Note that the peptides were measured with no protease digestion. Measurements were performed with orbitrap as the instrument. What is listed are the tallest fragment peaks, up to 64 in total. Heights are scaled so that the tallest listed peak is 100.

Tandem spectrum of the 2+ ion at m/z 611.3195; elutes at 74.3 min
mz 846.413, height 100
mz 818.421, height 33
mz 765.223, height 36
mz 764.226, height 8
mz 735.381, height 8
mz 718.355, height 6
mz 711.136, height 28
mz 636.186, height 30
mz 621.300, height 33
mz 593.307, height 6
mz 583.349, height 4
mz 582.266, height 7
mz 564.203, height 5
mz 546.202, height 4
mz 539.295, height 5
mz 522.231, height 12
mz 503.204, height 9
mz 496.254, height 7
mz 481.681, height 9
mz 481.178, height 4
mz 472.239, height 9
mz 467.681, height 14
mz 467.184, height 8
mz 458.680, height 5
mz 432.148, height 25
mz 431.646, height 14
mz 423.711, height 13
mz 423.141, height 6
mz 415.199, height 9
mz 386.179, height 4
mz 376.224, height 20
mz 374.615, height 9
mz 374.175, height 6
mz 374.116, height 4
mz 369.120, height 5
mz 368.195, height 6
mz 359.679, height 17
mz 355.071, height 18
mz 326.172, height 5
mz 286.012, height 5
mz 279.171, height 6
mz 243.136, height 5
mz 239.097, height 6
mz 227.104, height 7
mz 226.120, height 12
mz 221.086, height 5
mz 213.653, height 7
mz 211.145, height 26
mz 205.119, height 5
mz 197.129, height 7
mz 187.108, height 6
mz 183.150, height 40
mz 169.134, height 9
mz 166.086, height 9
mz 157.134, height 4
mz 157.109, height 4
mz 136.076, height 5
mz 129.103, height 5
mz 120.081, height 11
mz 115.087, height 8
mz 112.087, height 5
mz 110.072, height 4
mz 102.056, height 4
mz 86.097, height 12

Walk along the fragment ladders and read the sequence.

For the precursor at m/z 611.3195 in charge state 2+, the neutral mass is 1220.624 Da.

The y ions, taken from the C-terminus, build up from water plus a proton (19.018):
y1 166.086: +147.068 = F
y2 279.171: +113.085 = L/I
y3 376.224: +97.053 = P
What is left from the last y ion to MH+: 845.41 = an unread stretch

b series (read from the N-terminus; start 1.007, a proton):
b ion 522.231: +521.224 = an unread stretch
b ion 621.300: +99.069 = V
b ion 718.355: +97.055 = P
b ion 846.413: +128.058 = Q
Subtract the last b ion from the whole peptide (MH+, less water): 357.21 = an unread stretch

Result: [gap 521.224]VPQPLF, incomplete where a mass is shown. L is written for L/I.

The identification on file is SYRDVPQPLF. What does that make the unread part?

The gap of 521.224 is SYRD, calculated 521.223.
Whole peptide: calculated 1220.619 Da, measured 1220.624.

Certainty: near certain
Annotation: 846.413 -> b7 | 621.300 -> b5 | 818.421 -> a7 | 376.224 -> y3 | 359.679 -> b6^2+ | 423.711 -> b7^2+ | 522.231 -> b4 | 86.097 -> imm. L/I | 120.081 -> imm. F | 415.199 -> b7-17^2+ | 166.086 -> y1 | 472.239 -> b8^2+ | 279.171 -> y2 | 718.355 -> b6 | 593.307 -> a5 | 136.076 -> imm. Y | 112.087 -> imm. R-17